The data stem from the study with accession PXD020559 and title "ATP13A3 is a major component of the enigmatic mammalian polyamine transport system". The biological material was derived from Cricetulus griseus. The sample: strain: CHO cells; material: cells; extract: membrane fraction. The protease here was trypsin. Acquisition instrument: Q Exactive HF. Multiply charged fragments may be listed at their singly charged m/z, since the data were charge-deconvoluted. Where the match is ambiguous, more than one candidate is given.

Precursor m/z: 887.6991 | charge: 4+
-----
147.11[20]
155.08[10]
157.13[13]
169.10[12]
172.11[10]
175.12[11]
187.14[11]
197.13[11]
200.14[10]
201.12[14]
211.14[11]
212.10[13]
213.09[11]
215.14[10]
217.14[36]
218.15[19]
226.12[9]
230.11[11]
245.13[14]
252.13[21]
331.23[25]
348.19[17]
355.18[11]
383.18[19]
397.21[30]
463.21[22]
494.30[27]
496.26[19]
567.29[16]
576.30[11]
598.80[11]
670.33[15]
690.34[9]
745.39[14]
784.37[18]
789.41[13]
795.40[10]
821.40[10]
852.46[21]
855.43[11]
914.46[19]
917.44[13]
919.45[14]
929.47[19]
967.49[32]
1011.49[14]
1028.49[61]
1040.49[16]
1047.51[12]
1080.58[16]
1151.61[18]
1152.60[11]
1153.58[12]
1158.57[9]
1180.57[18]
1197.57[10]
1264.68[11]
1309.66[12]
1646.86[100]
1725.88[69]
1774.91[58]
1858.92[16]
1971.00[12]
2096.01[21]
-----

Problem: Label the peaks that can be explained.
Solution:
147.11  y1
155.08  internal-PG
169.10  internal-PA
200.14  y2-H2O
201.12  y2-NH3
212.10  internal-NP
217.14  a2
218.15  y2
230.11  internal-TQ
245.13  b2
252.13  internal-PPG
331.23  y3
348.19  internal-YLA
383.18  internal-PPGM
397.21  internal-PALD
494.30  y4
567.29  y10-H2O(2+)
576.30  y10(2+)
598.80  b11(2+)
852.46  y7
914.46  b8
929.47  y17-H2O(2+)
967.49  y8
1011.49  b9-NH3
1028.49  b9
1080.58  y9
1151.61  y10
1264.68  y11
1309.66  b12
1646.86  y15
1858.92  y17-NH3
2096.01  b19

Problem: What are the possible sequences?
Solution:
* MLGFTNHINPALDFTQTPPGMLALDNMLYLAK, probability 99%

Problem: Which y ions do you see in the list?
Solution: y1, y2, y3, y4, y7, y8, y9, y10, y11 and y15.

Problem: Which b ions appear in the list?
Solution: b2, b8, b9, b11, b12 and b19.

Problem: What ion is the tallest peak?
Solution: Peak m/z 1646.86 -> y15: the last 15 residues (PPGMLALDNMLYLAK), charge 1+.